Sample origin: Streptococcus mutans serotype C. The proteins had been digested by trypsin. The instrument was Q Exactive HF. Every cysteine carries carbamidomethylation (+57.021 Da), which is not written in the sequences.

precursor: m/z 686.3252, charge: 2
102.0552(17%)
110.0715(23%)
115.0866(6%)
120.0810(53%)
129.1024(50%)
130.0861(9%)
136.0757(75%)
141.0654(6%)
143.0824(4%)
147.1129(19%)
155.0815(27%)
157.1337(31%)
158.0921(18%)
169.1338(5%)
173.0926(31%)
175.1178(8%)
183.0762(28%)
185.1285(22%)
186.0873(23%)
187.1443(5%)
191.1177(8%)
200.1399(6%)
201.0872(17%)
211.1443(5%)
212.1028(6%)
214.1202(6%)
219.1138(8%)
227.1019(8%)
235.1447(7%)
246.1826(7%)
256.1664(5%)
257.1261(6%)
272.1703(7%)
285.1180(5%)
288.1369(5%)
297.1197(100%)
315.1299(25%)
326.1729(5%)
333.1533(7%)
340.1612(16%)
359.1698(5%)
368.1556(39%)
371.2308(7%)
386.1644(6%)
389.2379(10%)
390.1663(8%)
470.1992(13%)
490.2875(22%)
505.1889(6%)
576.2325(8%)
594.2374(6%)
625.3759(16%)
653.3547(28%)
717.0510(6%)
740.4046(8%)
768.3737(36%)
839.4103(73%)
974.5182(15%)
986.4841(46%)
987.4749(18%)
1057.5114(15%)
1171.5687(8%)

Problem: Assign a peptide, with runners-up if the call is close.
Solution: {"EANAFADYTE[Methyl]VK": "90%"}

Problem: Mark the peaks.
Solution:
- a(1), 102.0552
- imm. F, 120.0810
- y(1)-H2O, 129.1024
- y(1)-NH3, 130.0861
- imm. Y, 136.0757
- y(1), 147.1129
- AN-CO internal, 158.0921
- a(2), 173.0926
- b(2)-H2O, 183.0762
- AN internal, 186.0873
- AF-CO internal, 191.1177
- b(2), 201.0872
- AF internal, 219.1138
- y(2), 246.1826
- ANA internal, 257.1261
- b(3)-H2O, 297.1197
- b(3), 315.1299
- NAF internal, 333.1533
- b(4)-H2O, 368.1556
- y(3)-H2O, 371.2308
- b(4), 386.1644
- y(3), 389.2379
- y(4), 490.2875
- y(5), 653.3547
- y(6), 768.3737
- y(7), 839.4103
- y(8), 986.4841
- y(9), 1057.5114
- y(10), 1171.5687

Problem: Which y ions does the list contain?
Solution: y1, y2, y3, y4, y5, y6, y7, y8, y9 and y10.

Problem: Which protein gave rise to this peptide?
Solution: Phosphoglycerate kinase (pgk, Q8DVV2), residues 272 to 283.

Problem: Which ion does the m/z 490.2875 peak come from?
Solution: It is y(4) at m/z 490.2875: the last 4 residues (TEVK), charge 1+.